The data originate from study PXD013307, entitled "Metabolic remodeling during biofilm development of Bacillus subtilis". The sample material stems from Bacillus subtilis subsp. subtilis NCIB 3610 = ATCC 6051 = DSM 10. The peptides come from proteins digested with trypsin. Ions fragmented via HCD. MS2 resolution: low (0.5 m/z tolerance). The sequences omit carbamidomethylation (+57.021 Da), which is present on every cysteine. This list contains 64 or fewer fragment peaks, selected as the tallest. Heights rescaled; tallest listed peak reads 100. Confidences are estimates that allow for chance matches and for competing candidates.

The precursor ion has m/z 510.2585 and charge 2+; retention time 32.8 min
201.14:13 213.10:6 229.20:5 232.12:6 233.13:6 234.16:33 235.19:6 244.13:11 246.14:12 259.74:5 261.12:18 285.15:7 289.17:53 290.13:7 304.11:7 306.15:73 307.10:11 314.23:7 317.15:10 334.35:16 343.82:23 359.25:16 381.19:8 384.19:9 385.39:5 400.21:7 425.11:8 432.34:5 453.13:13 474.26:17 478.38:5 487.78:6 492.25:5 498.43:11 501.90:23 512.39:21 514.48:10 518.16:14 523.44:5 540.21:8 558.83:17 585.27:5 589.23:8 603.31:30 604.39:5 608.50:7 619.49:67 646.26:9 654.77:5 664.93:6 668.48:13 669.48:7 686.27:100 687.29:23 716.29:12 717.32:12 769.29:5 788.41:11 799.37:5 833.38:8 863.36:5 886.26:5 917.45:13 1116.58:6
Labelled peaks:
| m/z | ion |
|---|---|
| 234.16 | y2+ +SK |
| 381.19 | y3+ +F |
| 518.16 | y4+ +H |
| 259.74 | y4++ |
| 589.23 | y5+ +A |
| 686.27 | y6+ +P |
| 343.82 | y6++ |
| 833.38 | y7+ +F |
| 306.15 | a2+ |
| 687.29 | y6+ M+1 |
Interpretation: WFPAHFSK 0.99
Modifications: none; Calculated mass: 1018.5025 Da; Precursor error: -0.0 ppm; Matched intensity: 32%; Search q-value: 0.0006; Protein match: ABC-type transporter ATP-binding protein EcsA (ecsA, P55339); Measured neutral mass: 1018.502 Da; Order not shown by the fragments: S7-K8